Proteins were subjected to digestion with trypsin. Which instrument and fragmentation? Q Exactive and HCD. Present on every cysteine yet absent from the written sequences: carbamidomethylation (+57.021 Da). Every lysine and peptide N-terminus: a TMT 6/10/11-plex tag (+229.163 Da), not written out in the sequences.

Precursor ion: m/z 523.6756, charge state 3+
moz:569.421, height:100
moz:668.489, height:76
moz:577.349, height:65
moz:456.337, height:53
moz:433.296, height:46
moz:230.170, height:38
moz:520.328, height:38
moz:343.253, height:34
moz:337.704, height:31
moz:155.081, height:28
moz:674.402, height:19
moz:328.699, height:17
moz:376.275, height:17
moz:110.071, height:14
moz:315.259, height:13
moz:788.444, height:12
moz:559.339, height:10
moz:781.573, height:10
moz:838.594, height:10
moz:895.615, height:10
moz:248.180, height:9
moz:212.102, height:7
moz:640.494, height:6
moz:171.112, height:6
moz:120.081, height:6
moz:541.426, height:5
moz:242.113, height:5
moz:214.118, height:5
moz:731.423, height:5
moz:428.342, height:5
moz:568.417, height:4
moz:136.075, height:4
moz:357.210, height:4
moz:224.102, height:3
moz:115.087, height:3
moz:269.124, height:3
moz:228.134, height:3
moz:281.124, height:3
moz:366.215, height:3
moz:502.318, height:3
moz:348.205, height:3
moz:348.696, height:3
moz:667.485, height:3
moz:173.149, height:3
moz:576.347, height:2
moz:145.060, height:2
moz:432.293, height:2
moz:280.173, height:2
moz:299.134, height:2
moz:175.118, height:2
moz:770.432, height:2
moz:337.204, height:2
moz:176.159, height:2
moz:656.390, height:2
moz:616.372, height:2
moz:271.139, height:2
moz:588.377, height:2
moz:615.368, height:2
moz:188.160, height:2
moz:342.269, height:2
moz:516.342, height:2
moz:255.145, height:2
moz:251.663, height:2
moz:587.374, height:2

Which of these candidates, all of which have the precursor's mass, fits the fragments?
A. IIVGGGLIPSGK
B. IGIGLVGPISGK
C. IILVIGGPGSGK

Chosen: C (IILVIGGPGSGK).

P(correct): 99%
Fragment assignments:
m/z 376.275: y1+
m/z 433.296: y2+
m/z 520.328: y3+
m/z 577.349: y4+
m/z 674.402: y5+
m/z 337.704: y5++
m/z 731.423: y6+
m/z 366.215: y6++
m/z 788.444: y7+
m/z 343.253: b1+
m/z 456.337: b2+
m/z 569.421: b3+
m/z 668.489: b4+
m/z 781.573: b5+
m/z 838.594: b6+
m/z 895.615: b7+
m/z 502.318: y3-H2O+
m/z 251.663: y3-H2O++
m/z 559.339: y4-H2O+
m/z 280.173: y4-H2O++
m/z 656.390: y5-H2O+
m/z 328.699: y5-H2O++
m/z 357.210: y6-H2O++
m/z 770.432: y7-H2O+
m/z 315.259: a1+
m/z 428.342: a2+
m/z 541.426: a3+
m/z 640.494: a4+
m/z 145.060: GS internal
m/z 155.081: GP internal
m/z 171.112: IG internal
m/z 212.102: GGP internal
m/z 224.102: PGS-H2O internal
m/z 228.134: IGG internal
m/z 242.113: PGS internal
m/z 269.124: GGPG internal
m/z 299.134: GPGS internal
m/z 230.170: intact tag